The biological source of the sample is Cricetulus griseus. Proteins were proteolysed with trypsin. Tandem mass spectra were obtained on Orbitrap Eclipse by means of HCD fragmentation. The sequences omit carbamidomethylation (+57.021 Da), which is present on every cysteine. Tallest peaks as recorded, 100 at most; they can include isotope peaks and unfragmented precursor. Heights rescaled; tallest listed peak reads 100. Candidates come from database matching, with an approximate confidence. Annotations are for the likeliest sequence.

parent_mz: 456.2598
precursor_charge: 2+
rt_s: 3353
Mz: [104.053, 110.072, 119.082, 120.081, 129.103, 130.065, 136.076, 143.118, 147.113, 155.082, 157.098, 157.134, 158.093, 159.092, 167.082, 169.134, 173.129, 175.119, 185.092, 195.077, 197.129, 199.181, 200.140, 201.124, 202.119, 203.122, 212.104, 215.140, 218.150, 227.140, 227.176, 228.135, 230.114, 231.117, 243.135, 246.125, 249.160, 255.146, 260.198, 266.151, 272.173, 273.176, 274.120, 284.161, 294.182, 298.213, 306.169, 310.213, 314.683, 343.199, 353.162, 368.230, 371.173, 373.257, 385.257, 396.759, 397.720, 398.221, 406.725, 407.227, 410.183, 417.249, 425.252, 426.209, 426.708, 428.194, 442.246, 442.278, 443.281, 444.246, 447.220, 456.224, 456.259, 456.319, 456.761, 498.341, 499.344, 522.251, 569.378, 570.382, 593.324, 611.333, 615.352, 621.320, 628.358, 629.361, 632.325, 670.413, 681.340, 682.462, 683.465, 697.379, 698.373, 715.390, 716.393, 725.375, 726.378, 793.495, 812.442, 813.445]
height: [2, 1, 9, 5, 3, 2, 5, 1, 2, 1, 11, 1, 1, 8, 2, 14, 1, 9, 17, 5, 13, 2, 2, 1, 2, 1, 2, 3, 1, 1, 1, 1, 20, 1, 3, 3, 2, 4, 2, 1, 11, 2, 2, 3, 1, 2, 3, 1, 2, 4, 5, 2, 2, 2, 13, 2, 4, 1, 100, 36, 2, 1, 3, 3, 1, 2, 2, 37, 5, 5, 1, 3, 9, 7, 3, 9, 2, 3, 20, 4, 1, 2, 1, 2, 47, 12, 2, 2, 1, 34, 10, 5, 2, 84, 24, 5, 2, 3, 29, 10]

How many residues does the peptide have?
It has 8 residues.

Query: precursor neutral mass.
910.505 Da. Working: subtract the proton mass 1.00728 from the m/z, then multiply by 2.

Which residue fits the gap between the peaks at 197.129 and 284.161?
With a residue mass of 87.032, serine (S) matches the gap of 87.032.

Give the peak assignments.
y1 +R at 175.119 | y3 +PL at 385.257 | y4 +G at 442.278 | y5 +W at 628.358 | y5^2+ at 314.683 | y6 +S at 715.390 | y7 +P at 812.442 | y7^2+ at 406.725 | b2 +VP at 197.129 | b3 +S at 284.161 | y1-NH3 at 158.093 | y3-NH3 at 368.230 | y4-NH3 at 425.252 | y5-NH3 at 611.333 | y5-NH3^2+ at 306.169 | y6-H2O at 697.379 | y7-H2O^2+ at 397.720 | b3-H2O at 266.151 | a2 at 169.134 | prec^2+ at 456.259 | internal-GP at 155.082 | internal-PS-CO at 157.098 | internal-PS-H2O at 167.082 | internal-PS at 185.092 | internal-SW-CO at 246.125 | internal-SW at 274.120 | internal-PSW-H2O at 353.162 | internal-PSW at 371.173 | internal-PSWG at 428.194 | imm(W) at 159.092 | y7-H2O^2+ 13C at 398.221 | y7^2+ 13C at 407.227 | y4 13C at 443.281 | prec^2+ 13C at 456.761 | y5 13C at 629.361 | y6 13C at 716.393 | y7 13C at 813.445

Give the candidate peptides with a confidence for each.
* VPSWGPLR, 0.98

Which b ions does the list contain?
b2 and b3.

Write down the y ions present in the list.
y1, y3, y4, y5, y6 and y7.